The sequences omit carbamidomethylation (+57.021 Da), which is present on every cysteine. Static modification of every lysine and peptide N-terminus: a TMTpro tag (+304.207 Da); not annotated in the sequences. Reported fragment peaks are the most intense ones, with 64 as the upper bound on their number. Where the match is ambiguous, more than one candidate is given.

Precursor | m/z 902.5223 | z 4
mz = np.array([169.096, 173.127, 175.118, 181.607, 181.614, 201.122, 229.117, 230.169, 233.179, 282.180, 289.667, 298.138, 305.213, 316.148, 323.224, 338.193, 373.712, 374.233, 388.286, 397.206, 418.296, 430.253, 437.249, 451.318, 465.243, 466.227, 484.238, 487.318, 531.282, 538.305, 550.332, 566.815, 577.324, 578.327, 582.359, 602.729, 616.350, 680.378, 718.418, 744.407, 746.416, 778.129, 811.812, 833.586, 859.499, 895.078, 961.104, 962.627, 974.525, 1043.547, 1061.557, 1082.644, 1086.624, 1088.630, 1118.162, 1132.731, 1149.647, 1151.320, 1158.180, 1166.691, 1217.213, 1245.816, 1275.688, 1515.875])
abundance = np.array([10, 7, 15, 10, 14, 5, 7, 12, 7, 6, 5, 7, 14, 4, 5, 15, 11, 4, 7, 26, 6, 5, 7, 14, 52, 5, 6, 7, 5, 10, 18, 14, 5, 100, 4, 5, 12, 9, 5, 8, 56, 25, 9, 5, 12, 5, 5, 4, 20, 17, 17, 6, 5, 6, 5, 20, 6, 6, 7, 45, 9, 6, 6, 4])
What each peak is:
y(1) +R 175.118
y(4) +IIK 833.586
y(5) +E 962.627
y(7) +GI 1132.731
y(8) +I 1245.816
y(10)^3+ +QK 602.729
y(11)^2+ +D 961.104
y(13)^2+ +NE 1082.644
y(14)^2+ +A 1118.162
y(15)^2+ +P 1166.691
y(15)^3+ 778.129
y(16)^2+ +T 1217.213
y(16)^3+ 811.812
b(1) +C 465.243
b(2) +I 578.327
b(4) +PA 746.416
b(5) +L 859.499
b(6) +D 974.525
b(7) +S 1061.557
b(9) +LT 1275.688
y(10)-17^2+ 895.078
y(15)-17^2+ 1158.180
b(7)-18 1043.547
a(1) 437.249
a(2) 550.332
a(4) 718.418
int PA 169.096
int SL-28 173.127
int SL 201.122
int LD 229.117
int IPA 282.180
int LDS-18 298.138
int LDS 316.148
int PALD 397.206
int PALDS 484.238
whole tag 305.213
Leading candidate: CIPALDSLTPANEDQKIGIEIIKR (99%)
Modifications: only the fixed ones
Formula: C141[13C]21H275N35[15N]6O47S
Precursor error: -1.0 ppm
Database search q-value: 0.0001
Organism: Homo sapiens
Precursor neutral mass: 3606.060 Da

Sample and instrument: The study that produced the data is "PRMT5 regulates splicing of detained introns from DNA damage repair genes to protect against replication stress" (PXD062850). Sample species: Homo sapiens. Urea lysis, reduction and alkylation, chloroform-methanol precipitation, LysC/trypsin digestion, TMT labelling, basic pH reversed-phase fractionation (96 concatenated to 24, 12 analysed), LC-MS/MS on Orbitrap Eclipse. Experimental condition: material: Merkel cell carcinoma cells. The proteins underwent trypsin digestion. The instrument in this experiment was Orbitrap Eclipse; ions were fragmented by HCD.